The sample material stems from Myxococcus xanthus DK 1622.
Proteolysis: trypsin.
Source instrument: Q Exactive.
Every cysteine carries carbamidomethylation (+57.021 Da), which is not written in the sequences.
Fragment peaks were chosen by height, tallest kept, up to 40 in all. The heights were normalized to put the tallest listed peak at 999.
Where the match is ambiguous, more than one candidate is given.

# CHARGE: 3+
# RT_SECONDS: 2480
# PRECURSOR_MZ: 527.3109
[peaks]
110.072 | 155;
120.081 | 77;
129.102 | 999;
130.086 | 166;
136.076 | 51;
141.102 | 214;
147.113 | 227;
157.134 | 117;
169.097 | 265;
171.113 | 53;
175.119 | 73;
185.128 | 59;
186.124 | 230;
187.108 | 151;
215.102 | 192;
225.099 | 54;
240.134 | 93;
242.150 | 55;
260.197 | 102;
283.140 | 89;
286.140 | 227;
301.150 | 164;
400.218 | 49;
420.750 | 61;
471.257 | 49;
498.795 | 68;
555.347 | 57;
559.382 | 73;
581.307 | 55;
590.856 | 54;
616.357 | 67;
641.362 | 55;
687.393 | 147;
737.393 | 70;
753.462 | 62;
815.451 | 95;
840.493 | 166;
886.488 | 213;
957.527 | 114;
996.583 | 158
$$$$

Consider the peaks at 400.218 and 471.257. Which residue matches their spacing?
With a residue mass of 71.037, alanine (A) matches the gap of 71.039.

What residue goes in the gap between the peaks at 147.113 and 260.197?
It works out to 113.084, which fits leucine or isoleucine (L/I) (residue mass 113.084).

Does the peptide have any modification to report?
Negative.

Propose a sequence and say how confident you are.
GKDVAIGVSGHSVIIK
Probability correct: 99%
Other candidates: nothing close

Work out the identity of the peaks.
[(147.113, "y1"), (260.197, "y2"), (559.382, "y5"), (753.462, "y7"), (840.493, "y8"), (420.750, "y8++"), (996.583, "y10"), (498.795, "y10++"), (590.856, "y12++"), (186.124, "b2"), (301.150, "b3"), (400.218, "b4"), (471.257, "b5"), (641.362, "b7"), (129.102, "y1-H2O"), (130.086, "y1-NH3"), (169.097, "b2-NH3"), (283.140, "b3-H2O"), (157.134, "int(AI-CO)"), (171.113, "int(VA)"), (185.128, "int(AI)"), (187.108, "int(VS)"), (215.102, "int(DV)"), (225.099, "int(HS)"), (242.150, "int(AIG)"), (286.140, "int(DVA)"), (110.072, "immonium H")]

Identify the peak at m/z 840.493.
m/z 840.493 is identified as y8, representing the last 8 residues (SGHSVIIK), charge 1+.

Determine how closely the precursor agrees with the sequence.
We calculate m/z 527.3104, so the error is +1.0 ppm.